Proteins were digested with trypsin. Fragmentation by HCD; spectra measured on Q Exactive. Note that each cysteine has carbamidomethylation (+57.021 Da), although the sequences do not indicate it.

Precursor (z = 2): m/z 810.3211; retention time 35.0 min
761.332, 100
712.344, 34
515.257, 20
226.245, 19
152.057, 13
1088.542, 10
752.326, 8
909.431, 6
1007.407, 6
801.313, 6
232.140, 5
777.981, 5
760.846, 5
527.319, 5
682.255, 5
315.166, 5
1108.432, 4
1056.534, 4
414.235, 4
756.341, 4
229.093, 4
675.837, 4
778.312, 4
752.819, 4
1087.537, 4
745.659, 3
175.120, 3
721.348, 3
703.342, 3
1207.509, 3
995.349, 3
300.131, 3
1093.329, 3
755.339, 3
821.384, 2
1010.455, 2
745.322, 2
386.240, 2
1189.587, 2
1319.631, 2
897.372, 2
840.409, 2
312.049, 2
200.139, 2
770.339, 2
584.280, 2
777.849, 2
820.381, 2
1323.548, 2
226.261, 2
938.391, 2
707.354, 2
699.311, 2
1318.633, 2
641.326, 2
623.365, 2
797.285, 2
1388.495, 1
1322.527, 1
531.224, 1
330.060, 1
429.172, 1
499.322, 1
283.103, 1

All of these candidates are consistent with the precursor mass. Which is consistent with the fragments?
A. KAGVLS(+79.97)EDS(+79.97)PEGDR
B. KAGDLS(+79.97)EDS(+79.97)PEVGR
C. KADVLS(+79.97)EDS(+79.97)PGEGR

The answer is C, KADVLS(+79.97)EDS(+79.97)PGEGR. Ion matches (b and y): 3 for A, 5 for B and 12 for C.

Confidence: very high
What each peak is: {"y1 +R": 175.12, "y2 +G": 232.14, "y5 +PGE": 515.26, "y6 +S(+79.97)": 682.26, "y7 +D": 797.29, "y9 +S(+79.97)E": 1093.33, "b2 +KA": 200.14, "b3 +D": 315.17, "b4 +V": 414.24, "b5 +L": 527.32, "b8 +S(+79.97)ED": 938.39, "b12": 1388.50, "y6-98": 584.28, "y7-98": 699.31, "y9-98": 995.35, "y10-98": 1108.43, "y11-98": 1207.51, "y12-98": 1322.53, "b8-98": 840.41, "b9-98": 1007.41, "a4": 386.24, "a5": 499.32, "precursor-98^2+": 761.33, "precursor-18^2+": 801.31}
Likely also present: NNAETPAVSENVESR, 2+, precursor 808.88. Ions: b2 229.09, b3 300.13, b4 429.17, y7 820.38, y10 1087.54